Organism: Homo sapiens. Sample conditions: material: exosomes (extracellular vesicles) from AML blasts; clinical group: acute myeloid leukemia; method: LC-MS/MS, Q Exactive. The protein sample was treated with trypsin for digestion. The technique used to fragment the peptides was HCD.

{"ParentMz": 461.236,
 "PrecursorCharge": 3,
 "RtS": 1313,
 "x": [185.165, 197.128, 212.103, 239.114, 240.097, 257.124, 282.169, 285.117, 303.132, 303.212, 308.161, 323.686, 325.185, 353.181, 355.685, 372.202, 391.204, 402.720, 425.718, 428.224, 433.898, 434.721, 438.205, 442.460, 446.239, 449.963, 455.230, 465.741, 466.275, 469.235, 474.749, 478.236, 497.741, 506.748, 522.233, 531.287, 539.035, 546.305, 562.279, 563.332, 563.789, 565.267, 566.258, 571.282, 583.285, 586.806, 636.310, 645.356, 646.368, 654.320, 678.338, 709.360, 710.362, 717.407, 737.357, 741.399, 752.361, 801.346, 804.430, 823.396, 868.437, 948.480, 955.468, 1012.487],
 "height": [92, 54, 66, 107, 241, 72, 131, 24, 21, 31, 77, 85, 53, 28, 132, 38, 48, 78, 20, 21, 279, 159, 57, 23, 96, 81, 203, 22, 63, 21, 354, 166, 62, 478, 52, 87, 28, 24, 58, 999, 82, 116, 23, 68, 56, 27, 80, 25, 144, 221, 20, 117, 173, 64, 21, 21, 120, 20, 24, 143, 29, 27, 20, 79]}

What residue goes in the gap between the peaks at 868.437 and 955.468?
gap=87.031; residue=serine (S); residue mass=87.032

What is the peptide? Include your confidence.
1. QQIGSSAM[Oxidation]PYKR, 99%

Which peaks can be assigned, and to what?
{"303.212": "y2", "466.275": "y3", "563.332": "y4", "282.169": "y4(2+)", "710.362": "y5", "355.685": "y5(2+)", "391.204": "y6(2+)", "868.437": "y7", "434.721": "y7(2+)", "955.468": "y8", "478.236": "y8(2+)", "1012.487": "y9", "506.748": "y9(2+)", "257.124": "b2", "546.305": "y4-17", "646.368": "y5-64", "323.686": "y5-64(2+)", "717.407": "y6-64", "804.430": "y7-64", "402.720": "y7-64(2+)", "425.718": "y7-18(2+)", "446.239": "y8-64(2+)", "469.235": "y8-18(2+)", "474.749": "y9-64(2+)", "497.741": "y9-18(2+)", "239.114": "b2-18", "240.097": "b2-17", "353.181": "b3-17", "583.285": "b6-18", "654.320": "b7-18", "801.346": "b8-18", "455.230": "prec-18(3+)", "303.132": "GSSA internal"}

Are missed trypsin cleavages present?
Yes, 1: after K11.

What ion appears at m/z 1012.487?
mz=1012.487; ion=y9; description=the last 9 residues (GSSAMPYKR), charge 1+

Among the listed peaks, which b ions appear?
b2.

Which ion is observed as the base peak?
The peak at m/z 563.332 belongs to y4, i.e. the last 4 residues (PYKR), charge 1+.